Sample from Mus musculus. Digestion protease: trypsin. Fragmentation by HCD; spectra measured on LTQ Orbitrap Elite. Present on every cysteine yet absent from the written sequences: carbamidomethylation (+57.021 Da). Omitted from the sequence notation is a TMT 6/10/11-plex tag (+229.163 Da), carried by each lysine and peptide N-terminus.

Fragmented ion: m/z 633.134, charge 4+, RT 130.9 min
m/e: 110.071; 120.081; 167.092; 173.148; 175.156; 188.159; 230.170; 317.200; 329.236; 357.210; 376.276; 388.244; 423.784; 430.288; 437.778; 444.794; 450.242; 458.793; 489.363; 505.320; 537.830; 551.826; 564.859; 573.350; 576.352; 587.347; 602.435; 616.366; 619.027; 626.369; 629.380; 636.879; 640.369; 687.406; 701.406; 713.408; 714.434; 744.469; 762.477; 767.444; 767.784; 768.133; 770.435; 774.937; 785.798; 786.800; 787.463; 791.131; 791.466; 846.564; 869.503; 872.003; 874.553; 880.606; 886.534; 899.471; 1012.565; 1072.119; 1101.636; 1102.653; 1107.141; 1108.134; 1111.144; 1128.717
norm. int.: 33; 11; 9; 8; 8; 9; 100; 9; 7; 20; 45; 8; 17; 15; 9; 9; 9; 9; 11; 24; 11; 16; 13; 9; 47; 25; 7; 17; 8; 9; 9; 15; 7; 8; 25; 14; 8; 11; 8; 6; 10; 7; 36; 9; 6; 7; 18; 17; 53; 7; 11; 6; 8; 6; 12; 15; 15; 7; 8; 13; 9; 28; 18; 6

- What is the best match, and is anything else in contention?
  {"SLKEGEAVEFTFKK": "99%"}

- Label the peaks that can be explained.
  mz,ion
120.081,immonium F
230.170,whole tag
317.200,b1
376.276,y1
430.288,b2
458.793,b4^2
551.826,b6^2
564.859,y5^2
587.347,b7^2
629.380,y6^2
636.879,b8^2
701.406,b9^2
714.434,y8^2
770.435,y9-NH3^2
774.937,b10^2
872.003,y11^2
880.606,y3
1102.653,b6
1107.141,y13^2
1128.717,y5